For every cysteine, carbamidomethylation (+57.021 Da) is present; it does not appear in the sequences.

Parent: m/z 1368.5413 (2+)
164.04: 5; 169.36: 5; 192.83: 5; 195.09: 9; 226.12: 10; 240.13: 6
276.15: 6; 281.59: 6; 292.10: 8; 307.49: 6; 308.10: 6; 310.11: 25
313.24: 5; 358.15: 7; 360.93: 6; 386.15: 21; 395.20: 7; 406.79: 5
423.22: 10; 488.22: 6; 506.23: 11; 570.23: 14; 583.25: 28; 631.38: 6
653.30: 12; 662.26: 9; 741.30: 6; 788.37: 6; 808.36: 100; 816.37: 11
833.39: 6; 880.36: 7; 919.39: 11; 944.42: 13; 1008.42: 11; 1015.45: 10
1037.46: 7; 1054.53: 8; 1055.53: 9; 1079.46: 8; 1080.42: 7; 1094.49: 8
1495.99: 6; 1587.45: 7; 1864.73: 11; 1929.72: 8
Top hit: HGDLM(ox)FYQAGGCCEGTQPQCFEK
Confidence in the match: 0.99
Molecular formula: C114H166N32O39S4
Mass error: -7.0 ppm
Backbone bonds with an ion: 12 of 22
From protein: UDP-glucose 4-epimerase (Fjoh_2966, A5FFM6)
Residues: 22-44
Species: Flavobacterium johnsoniae
Measured neutral mass: 2735.068 Da
Residues whose order the peaks leave open: H1-G2, L4-M5, F6-Y7, G10-E14, T16-Q17, P18-Q19, E22-K23
Ions assigned:
195.09,b2
226.12,int QP
276.15,y2
292.10,b3-H2O
308.10,int CF
310.11,b3
386.15,int PQC
423.22,y3
506.23,b5-CH4SO
570.23,b5
583.25,y4
653.30,b6-CH4SO
662.26,int PQCFE
808.36,y6
816.37,b7-CH4SO
880.36,b7
919.39,y7-NH3
944.42,b8-CH4SO
1008.42,b8
1015.45,b9-CH4SO
1037.46,y8
1079.46,b9
1094.49,y9
1864.73,b17-CH4SO

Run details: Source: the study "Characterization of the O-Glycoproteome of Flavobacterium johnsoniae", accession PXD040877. Taxonomy: Flavobacterium johnsoniae UW101. Protease: trypsin. These spectra were measured on Orbitrap Fusion Lumos.